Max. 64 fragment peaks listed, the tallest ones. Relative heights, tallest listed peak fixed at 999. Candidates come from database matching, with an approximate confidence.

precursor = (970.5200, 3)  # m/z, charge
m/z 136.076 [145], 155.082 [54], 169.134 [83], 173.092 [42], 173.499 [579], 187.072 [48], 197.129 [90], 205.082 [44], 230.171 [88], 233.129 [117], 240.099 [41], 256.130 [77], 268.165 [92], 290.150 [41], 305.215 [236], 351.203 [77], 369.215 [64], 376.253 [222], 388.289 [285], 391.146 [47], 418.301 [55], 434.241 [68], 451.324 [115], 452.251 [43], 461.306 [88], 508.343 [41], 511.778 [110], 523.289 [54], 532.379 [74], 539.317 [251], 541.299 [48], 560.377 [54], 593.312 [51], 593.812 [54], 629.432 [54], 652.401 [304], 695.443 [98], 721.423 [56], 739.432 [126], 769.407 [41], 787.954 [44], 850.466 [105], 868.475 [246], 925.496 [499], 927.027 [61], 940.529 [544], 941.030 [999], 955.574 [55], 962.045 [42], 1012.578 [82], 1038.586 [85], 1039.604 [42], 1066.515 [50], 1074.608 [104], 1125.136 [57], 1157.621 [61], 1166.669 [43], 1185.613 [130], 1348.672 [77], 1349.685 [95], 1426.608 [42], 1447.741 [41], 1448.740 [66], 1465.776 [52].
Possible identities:
1. [TMTpro]-AYLSEGPYYVK[TMTpro]PVATTAVEGAD [high, 99%]
Mods: a TMTpro tag on the N-terminus and a TMTpro tag on K11
Elemental formula: C121[13C]14H207N25[15N]4O41
Theoretical neutral mass: 2908.5355 Da
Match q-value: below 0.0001
Protein's organism: Mus musculus
Stretches of unproven order: P7-Y8, P12-V13, A14-V18, E19-G20, A21-D22
Annotation: imm. Y = 136.076, y2-H2O = 187.072, y2 = 205.082, PVA internal = 268.165, cleaved tag = 305.215, PVAT internal = 369.215, b1 = 376.253, y4 = 391.146, b2 = 539.317, PVATTA internal = 541.299, VK[TMTpro]P internal = 629.432, b3 = 652.401, YVK[TMTpro] internal = 695.443, b4-H2O = 721.423, b4 = 739.432, b5-H2O = 850.466, b5 = 868.475, b6 = 925.496, b11^2 = 940.529, b11^2 iso1 = 941.030, b13^2 = 1038.586, a8 = 1157.621, b8 = 1185.613, b9 = 1348.672, b9 iso1 = 1349.685, b10 = 1447.741, b10 iso1 = 1448.740

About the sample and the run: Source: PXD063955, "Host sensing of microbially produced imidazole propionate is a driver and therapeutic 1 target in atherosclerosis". This one is from Mus musculus. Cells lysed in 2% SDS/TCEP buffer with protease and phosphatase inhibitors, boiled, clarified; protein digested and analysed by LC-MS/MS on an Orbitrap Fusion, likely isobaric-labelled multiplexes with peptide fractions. Protein cleavage by trypsin. For these measurements the instrument was Orbitrap Fusion and fragmentation was done by HCD.